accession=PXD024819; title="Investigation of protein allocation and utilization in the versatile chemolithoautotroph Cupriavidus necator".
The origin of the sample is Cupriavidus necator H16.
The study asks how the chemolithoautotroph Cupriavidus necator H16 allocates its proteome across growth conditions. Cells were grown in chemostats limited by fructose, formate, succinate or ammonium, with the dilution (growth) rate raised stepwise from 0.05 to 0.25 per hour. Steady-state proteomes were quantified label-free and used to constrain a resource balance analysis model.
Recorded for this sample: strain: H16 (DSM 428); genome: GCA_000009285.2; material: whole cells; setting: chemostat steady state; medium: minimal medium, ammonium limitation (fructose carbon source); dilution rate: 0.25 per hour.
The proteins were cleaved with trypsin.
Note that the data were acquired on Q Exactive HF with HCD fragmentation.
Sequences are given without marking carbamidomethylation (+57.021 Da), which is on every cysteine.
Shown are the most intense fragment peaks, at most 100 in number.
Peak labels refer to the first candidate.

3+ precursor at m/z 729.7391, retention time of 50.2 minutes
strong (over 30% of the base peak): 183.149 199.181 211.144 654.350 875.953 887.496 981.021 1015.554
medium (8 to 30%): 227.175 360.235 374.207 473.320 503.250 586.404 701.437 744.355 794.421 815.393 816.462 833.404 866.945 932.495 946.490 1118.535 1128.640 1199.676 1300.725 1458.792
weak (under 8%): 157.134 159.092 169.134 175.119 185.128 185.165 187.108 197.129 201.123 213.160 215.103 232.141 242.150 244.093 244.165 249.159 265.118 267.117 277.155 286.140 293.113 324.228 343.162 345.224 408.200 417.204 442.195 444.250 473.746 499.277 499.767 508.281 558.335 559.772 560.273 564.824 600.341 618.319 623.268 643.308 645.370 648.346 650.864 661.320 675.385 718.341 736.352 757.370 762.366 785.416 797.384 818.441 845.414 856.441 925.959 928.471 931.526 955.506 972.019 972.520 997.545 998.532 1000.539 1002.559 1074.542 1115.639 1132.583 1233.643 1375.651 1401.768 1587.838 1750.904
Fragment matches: 875.953 (y16++), 183.149 (int. LP-CO), 199.181 (a2), 981.021 (y18++), 211.144 (int. LP), 654.350 (y18+++), 1015.554 (y9), 887.496 (b8), 227.175 (b2), 794.421 (y15++), 932.495 (y17++), 1128.640 (y10), 360.235 (y3), 816.462 (y7), 701.437 (y6), 374.207 (int. PIY), 586.404 (y5), 503.250 (int. PIYE), 1199.676 (y11), 1458.792 (y14), 473.320 (y4), 1300.725 (b12), 866.945 (y16-H2O++), 998.532 (y9-NH3), 293.113 (int. YE), 785.416 (y15-H2O++), 560.273 (int. PIYEG), 499.767 (y9-NH3++), 997.545 (y9-H2O), 972.520 (y18-H2O++ iso1), 1587.838 (y15), 1750.904 (y16), 564.824 (y10++), 157.134 (int. AI-CO), 508.281 (y9++), 650.864 (y12++), 444.250 (y8++), 661.320 (int. PIYEGT), 499.277 (y9-H2O++), 324.228 (b3), 972.019 (y18-H2O++), 265.118 (int. YE-CO), 185.128 (int. AI), 242.150 (int. IQ), 1401.768 (y13), 600.341 (y11++), 277.155 (int. IY), 249.159 (int. IY-CO)
Suggested sequence: ILPIYEGTTAIQAN(+0.98)DLIGRK, probability 99%
Calculated mass: 2186.1947 Da | Error: +0.4 ppm | Intensity explained: 76% | Backbone bonds with an ion: 16 of 19 | Protein's organism: Cupriavidus necator